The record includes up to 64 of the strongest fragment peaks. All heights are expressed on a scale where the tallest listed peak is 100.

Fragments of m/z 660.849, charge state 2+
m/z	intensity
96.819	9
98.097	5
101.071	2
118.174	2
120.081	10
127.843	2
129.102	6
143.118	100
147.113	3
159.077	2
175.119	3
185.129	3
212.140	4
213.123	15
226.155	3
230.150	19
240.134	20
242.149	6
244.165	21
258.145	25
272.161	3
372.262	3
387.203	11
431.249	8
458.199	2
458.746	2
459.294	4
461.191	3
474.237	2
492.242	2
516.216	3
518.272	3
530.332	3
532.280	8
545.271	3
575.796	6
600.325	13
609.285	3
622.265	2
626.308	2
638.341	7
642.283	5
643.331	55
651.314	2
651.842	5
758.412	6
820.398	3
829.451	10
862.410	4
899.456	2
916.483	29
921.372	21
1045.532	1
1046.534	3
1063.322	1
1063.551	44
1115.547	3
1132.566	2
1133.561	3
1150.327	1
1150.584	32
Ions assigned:
y_1: 147.113
y_2: 244.165
y_3: 372.262
y_4: 459.294
y_5: 530.332
y_7: 758.412
y_8: 829.451
y_9: 916.483
y_9++: 458.746
y_10: 1063.551
y_10++: 532.280
y_11: 1150.584
y_11++: 575.796
b_2: 258.145
b_4: 492.242
b_8: 862.410
y_1-H2O: 129.102
y_2-H2O: 226.155
y_9-NH3: 899.456
y_10-H2O: 1045.532
y_10-NH3: 1046.534
y_11-H2O: 1132.566
y_11-NH3: 1133.561
b_2-H2O: 240.134
b_3-H2O: 387.203
b_4-H2O: 474.237
b_5-H2O: 545.271
a_1: 143.118
a_2: 230.150
parent-H2O++: 651.842
int(SA): 159.077
Imm-F: 120.081
Top hit: [Carbamidomethyl]-ISFSANNASKPK
Estimated confidence: 0.70
Close rivals: another sequence or form (0.30)

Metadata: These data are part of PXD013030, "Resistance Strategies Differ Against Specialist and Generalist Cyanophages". The sample: organism: Synechococcus; treatment: uninfected. enzyme=trypsin. MS instrument: Q Exactive | fragmentation: HCD.